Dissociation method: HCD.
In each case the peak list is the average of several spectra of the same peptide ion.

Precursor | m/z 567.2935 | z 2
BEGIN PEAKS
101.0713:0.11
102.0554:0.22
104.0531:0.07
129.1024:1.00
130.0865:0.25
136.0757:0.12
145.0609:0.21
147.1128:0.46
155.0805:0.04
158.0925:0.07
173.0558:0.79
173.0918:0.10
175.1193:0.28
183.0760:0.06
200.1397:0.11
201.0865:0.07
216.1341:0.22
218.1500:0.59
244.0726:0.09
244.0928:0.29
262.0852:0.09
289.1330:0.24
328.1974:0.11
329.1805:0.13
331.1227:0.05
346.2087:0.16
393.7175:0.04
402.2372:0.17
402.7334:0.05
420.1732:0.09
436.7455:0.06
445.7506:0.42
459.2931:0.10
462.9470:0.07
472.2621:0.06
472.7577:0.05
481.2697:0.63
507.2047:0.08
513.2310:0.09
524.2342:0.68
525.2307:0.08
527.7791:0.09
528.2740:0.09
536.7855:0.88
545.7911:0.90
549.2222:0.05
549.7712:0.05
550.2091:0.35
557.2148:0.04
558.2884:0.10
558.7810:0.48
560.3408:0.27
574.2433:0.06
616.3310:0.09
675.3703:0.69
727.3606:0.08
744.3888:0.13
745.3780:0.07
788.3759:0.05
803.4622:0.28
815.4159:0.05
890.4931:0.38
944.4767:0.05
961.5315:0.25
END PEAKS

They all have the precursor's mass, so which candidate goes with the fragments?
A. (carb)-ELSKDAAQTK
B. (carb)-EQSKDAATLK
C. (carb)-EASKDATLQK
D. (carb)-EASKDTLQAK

The answer is D. The matched b and y ions number 4 for A, 4 for B, 13 for C and 17 for D.

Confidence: very strong, 99%
Identified fragments:
101.0713 Imm-Q
102.0554 Imm-E
129.1024 y1-H2O
130.0865 y1-NH3
145.0609 a1
147.1128 y1
173.0558 b1
200.1397 y2-H2O
216.1341 internal SK
218.1500 y2
244.0928 b2
328.1974 y3-H2O
329.1805 y3-NH3
331.1227 b3
346.2087 y3
393.7175 y7-NH3++
402.2372 y7++
402.7334 y7++ iso1
436.7455 y8-H2O++
445.7506 y8++
459.2931 y4
472.2621 y9-H2O++
472.7577 y9-NH3++
481.2697 y9++
557.2148 b5-NH3
558.2884 p-H2O++
558.7810 p-NH3++
560.3408 y5
574.2433 b5
675.3703 y6
788.3759 b7
803.4622 y7
890.4931 y8
961.5315 y9